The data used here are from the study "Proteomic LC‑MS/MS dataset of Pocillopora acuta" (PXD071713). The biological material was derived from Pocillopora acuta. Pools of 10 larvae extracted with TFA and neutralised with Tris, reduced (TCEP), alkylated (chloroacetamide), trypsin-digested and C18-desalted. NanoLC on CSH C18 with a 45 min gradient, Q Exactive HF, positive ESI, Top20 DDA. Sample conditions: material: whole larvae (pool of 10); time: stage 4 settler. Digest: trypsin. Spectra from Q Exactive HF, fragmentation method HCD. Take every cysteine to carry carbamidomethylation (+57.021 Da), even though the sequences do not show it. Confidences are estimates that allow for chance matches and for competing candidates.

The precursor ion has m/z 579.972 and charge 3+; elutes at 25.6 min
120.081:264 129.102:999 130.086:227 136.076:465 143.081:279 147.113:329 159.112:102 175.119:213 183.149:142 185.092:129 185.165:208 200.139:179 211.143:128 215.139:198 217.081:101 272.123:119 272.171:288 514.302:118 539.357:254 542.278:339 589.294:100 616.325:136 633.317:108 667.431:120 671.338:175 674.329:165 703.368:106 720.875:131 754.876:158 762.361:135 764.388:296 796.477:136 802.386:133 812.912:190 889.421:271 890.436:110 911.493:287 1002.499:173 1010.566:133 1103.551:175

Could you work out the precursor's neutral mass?
By the relation M = (m/z − 1.00728) × 3, M is 1736.894 Da.

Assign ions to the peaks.
  147.11 y1 +K
  667.43 y6
  796.48 y7 +E
  911.49 y8 +D
  1010.57 y9 +V
  671.34 y12++ +DSE
  720.88 y13++ +V
  764.39 y14++ +S
  812.91 y15++ +P
  542.28 y15+++
  211.14 b2 +LP
  129.10 y1-H2O
  130.09 y1-NH3
  183.15 a2

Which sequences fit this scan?
LPSVDSEVDEGRPPIK
Est. probability: 0.99